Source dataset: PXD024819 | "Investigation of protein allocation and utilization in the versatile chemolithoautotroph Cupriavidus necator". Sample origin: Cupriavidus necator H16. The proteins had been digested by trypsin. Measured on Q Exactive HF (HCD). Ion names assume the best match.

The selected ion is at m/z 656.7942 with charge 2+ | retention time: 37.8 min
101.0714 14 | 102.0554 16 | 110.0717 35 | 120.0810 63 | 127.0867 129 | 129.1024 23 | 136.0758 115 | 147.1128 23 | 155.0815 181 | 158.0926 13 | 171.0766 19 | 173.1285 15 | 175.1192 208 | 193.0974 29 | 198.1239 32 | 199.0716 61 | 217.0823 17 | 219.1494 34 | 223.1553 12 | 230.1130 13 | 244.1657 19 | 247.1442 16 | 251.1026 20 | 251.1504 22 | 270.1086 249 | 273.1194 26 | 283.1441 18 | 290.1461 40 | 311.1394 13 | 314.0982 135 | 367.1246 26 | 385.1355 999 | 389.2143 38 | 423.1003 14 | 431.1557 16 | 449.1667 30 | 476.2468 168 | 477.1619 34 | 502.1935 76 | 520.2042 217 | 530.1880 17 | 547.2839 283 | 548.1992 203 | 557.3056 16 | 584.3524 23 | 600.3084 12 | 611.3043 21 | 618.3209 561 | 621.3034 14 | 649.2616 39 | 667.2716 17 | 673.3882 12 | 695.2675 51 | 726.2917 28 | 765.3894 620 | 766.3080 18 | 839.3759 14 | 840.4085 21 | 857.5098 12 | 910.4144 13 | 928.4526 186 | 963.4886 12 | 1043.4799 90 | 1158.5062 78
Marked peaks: y1 = 175.1192, y2 = 290.1461, y3 = 389.2143, y4 = 476.2468, y5 = 547.2839, y6 = 618.3209, y7 = 765.3894, y8 = 928.4526, y9 = 1043.4799, y10 = 1158.5062, b2 = 155.0815, b3 = 270.1086, b4 = 385.1355, b5 = 548.1992, b6 = 695.2675, b7 = 766.3080, y1-NH3 = 158.0926, y2-NH3 = 273.1194, y6-H2O = 600.3084, b4-H2O = 367.1246, b5-H2O = 530.1880, a2 = 127.0867, a5 = 520.2042, a6 = 667.2716, internal AAS = 230.1130, internal YF-CO = 283.1441, internal YF = 311.1394, F immonium = 120.0810, Y immonium = 136.0758
Likeliest peptide: [+26.0157]-AGDDYFAASVDR
Confidence in the match: 90%
Other contenders: -
PTMs: an acetaldehyde adduct on the N-terminus
Calculated mass: 1311.5731 Da
Explained intensity: 83%
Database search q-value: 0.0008
Protein: Flagellin (fliC, Q0JYN2)
Taxon: Cupriavidus necator
Measured neutral mass: 1311.574 Da
Order not fixed by the main ion series: A1-G2